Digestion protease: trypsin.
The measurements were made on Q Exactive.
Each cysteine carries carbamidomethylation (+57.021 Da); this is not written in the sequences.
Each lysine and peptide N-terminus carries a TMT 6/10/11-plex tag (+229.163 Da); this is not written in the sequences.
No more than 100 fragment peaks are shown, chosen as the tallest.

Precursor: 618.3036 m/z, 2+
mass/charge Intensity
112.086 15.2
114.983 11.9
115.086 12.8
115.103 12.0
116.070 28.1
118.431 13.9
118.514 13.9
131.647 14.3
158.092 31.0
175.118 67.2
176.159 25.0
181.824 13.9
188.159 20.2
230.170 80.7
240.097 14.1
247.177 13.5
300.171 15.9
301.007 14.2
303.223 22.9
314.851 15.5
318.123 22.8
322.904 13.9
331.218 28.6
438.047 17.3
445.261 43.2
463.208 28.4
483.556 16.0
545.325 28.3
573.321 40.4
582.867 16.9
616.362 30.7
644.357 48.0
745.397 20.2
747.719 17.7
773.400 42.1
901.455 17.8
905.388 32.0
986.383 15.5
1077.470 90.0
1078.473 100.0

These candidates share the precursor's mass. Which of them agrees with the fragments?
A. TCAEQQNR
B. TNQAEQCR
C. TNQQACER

B
b and y ions matched in the spectrum: 3 for A, 9 for B and 5 for C.

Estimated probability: 0.99
Ion assignments:
175.118 y1
463.208 y3
905.388 y7
331.218 b1
445.261 b2
573.321 b3
644.357 b4
773.400 b5
901.455 b6
158.092 y1-NH3
318.123 y2-NH3
303.223 a1
545.325 a3
616.362 a4
112.086 immonium R-NH3
230.170 tag ion